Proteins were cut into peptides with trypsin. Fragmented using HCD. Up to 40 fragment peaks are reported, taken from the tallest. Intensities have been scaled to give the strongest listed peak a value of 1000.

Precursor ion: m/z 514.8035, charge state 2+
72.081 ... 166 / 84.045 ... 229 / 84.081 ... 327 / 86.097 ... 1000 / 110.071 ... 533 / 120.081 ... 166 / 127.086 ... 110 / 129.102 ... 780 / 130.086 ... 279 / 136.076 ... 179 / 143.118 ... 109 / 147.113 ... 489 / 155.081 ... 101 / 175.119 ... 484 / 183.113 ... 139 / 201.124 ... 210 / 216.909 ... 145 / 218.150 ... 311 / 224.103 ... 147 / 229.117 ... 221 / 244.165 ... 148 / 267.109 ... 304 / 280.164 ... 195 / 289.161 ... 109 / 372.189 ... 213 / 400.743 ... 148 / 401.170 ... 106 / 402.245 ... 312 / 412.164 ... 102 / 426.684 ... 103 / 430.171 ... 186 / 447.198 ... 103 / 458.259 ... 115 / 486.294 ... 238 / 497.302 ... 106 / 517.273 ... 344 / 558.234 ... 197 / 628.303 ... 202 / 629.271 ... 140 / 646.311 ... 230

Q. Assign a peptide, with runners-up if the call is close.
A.
1. LDSVKPLEK 98%

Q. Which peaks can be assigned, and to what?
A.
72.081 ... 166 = imm. V / 84.045 ... 229 = imm. E-H2O / 84.081 ... 327 = imm. K-NH3 / 86.097 ... 1000 = imm. L/I / 110.071 ... 533 = none / 120.081 ... 166 = none / 127.086 ... 110 = none / 129.102 ... 780 = y1-H2O / 130.086 ... 279 = y1-NH3 / 136.076 ... 179 = none / 143.118 ... 109 = none / 147.113 ... 489 = y1 / 155.081 ... 101 = none / 175.119 ... 484 = none / 183.113 ... 139 = none / 201.124 ... 210 = a2 / 216.909 ... 145 = none / 218.150 ... 311 = none / 224.103 ... 147 = none / 229.117 ... 221 = b2 / 244.165 ... 148 = none / 267.109 ... 304 = none / 280.164 ... 195 = none / 289.161 ... 109 = none / 372.189 ... 213 = none / 400.743 ... 148 = y7 2+ / 401.170 ... 106 = none / 402.245 ... 312 = none / 412.164 ... 102 = none / 426.684 ... 103 = none / 430.171 ... 186 = none / 447.198 ... 103 = none / 458.259 ... 115 = y8 2+ / 486.294 ... 238 = y4 / 497.302 ... 106 = none / 517.273 ... 344 = none / 558.234 ... 197 = none / 628.303 ... 202 = none / 629.271 ... 140 = none / 646.311 ... 230 = none
Probably mixed in: HEYQANGPEDLNR (3+), giving y1 175.119, b2 267.109, y2 289.161, y3 402.245, b3 430.171, y4 517.273, y5 646.311